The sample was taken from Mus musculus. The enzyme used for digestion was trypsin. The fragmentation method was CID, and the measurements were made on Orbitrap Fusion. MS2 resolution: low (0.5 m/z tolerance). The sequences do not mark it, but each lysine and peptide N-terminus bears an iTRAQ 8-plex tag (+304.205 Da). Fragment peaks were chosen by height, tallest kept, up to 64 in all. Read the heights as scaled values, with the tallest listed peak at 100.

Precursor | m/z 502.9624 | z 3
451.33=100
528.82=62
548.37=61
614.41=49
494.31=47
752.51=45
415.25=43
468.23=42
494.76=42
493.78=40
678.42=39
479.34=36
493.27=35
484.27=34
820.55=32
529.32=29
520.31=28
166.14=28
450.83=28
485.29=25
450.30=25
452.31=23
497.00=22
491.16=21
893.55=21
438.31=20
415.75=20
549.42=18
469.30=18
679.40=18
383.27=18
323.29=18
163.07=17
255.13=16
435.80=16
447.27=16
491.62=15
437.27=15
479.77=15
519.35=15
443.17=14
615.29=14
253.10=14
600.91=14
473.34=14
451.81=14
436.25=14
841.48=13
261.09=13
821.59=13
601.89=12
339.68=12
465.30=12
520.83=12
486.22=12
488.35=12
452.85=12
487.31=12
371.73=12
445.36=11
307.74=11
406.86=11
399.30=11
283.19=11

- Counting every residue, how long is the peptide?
  Peptide length = 7 residues.

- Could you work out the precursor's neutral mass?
  It is 1505.865 Da, since (m/z − 1.00728) × 3 gives that value.

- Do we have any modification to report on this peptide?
  Nope.

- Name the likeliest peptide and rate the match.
  YPLSQYK (0.98)

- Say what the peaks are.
  307.74 → y2(2+)
371.73 → y3(2+)
383.27 → b4(2+)
415.25 → y4(2+)
438.31 → b5-H2O(2+)
447.27 → b5(2+)
451.33 → y1
468.23 → b1
469.30 → b1 iso1
497.00 → parent-H2O(3+)
528.82 → b6(2+)
614.41 → y2
615.29 → y2 iso1
678.42 → b3
679.40 → b3 iso1
893.55 → b5

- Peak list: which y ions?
  y1, y2, y3 and y4.